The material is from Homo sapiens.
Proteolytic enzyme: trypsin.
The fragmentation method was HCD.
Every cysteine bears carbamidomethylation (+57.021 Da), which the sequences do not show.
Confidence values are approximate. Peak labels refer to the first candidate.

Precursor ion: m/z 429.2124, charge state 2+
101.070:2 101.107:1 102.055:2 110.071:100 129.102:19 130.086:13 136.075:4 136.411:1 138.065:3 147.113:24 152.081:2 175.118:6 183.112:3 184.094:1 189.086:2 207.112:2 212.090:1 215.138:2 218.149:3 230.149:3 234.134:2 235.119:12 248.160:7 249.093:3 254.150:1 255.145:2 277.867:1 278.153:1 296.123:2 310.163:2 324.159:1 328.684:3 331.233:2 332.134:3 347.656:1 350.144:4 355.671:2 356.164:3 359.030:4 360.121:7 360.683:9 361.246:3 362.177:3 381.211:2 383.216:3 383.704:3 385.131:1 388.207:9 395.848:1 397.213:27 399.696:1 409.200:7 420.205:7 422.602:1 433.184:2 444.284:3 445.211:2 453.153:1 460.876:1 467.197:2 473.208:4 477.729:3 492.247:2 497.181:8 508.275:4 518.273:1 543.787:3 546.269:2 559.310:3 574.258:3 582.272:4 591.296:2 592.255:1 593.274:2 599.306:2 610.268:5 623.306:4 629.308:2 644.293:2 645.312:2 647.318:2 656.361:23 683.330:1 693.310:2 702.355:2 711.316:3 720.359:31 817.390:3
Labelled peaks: y1+ +K (147.113) | y2+ +T (248.160) | y3+ +L (361.246) | y4+ +M(ox) (508.275) | y5+ +D (623.306) | y6+ +P (720.359) | y6++ (360.683) | b2+ +HP (235.119) | b3+ +D (350.144) | b4+ +M(ox) (497.181) | b4++ (249.093) | b5+ +L (610.268) | b6+ +T (711.316) | b6++ (356.164) | y1-H2O+ (129.102) | y1-NH3+ (130.086) | y2-H2O+ (230.149) | y4-CH4SO+ (444.284) | y5-CH4SO+ (559.310) | y6-CH4SO+ (656.361) | y6-H2O+ (702.355) | y6-CH4SO++ (328.684) | b3-H2O+ (332.134) | b4-CH4SO+ (433.184) | b5-CH4SO+ (546.269) | b5-H2O+ (592.255) | b6-CH4SO+ (647.318) | b6-H2O+ (693.310) | a5+ (582.272) | precursor-CH4SO++ (397.213) | precursor-H2O++ (420.205) | internal-LT (215.138) | internal-PDM(ox) (360.121) | internal-M(ox)LT (362.177) | internal-PDM(ox)L (473.208) | imm K (101.107) | imm H (110.071)
Interpretation: HPDM(ox)LTK
Confidence in the match: near certain
Formula: C36H60N10O12S | Error: -1.2 ppm | From protein: Carboxypeptidase B2 (CPB2, Q96IY4) | Residues: 140-146 | Species: Homo sapiens | Order not shown by the fragments: none